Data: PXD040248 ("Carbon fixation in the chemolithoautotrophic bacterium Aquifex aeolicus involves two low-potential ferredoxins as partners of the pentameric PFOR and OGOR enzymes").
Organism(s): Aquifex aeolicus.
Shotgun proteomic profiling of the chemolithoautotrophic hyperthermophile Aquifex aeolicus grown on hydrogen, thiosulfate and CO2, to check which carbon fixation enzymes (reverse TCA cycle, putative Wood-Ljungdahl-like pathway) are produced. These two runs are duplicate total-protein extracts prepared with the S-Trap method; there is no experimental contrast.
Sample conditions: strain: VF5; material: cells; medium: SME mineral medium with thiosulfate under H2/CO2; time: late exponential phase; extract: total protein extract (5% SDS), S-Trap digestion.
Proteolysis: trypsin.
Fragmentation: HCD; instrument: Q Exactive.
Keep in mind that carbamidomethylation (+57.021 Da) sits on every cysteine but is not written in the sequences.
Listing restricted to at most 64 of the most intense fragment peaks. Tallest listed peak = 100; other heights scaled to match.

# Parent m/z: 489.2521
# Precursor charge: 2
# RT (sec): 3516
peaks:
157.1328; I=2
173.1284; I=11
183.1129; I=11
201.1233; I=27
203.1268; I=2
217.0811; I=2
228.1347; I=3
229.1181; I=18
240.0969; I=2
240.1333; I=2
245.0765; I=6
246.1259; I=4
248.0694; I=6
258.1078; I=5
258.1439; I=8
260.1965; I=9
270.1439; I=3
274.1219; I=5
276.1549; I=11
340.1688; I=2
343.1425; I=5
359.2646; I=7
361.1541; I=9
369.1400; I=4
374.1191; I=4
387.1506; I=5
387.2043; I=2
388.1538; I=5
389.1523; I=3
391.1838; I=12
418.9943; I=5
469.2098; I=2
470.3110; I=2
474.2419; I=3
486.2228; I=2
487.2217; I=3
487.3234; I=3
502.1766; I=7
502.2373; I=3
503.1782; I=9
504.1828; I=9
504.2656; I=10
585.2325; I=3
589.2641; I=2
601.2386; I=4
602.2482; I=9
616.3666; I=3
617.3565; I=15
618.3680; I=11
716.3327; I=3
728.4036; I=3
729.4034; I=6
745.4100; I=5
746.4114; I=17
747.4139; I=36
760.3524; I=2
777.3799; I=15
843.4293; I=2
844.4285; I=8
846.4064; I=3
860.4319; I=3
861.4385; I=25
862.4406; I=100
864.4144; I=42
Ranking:
- ISCLIDEK | 0.99
Mods: only the fixed ones
Formula: C41H72N10O15S
Error: -0.3 ppm
Share of listed intensity explained: 33%
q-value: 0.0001
Protein: Aspartokinase (lysC, O67221)
Protein positions: 379-386
Species: Aquifex aeolicus
Matched peaks: y2 = 276.1549, y3 = 391.1838, y4 = 504.2656, y5 = 617.3565, y6 = 777.3799, y7 = 864.4144, b2 = 201.1233, b3 = 361.1541, b4 = 474.2419, y2-18 = 258.1439, y6-17 = 760.3524, y7-18 = 846.4064, b2-18 = 183.1129, b3-18 = 343.1425, a2 = 173.1284, internal CLI = 387.2043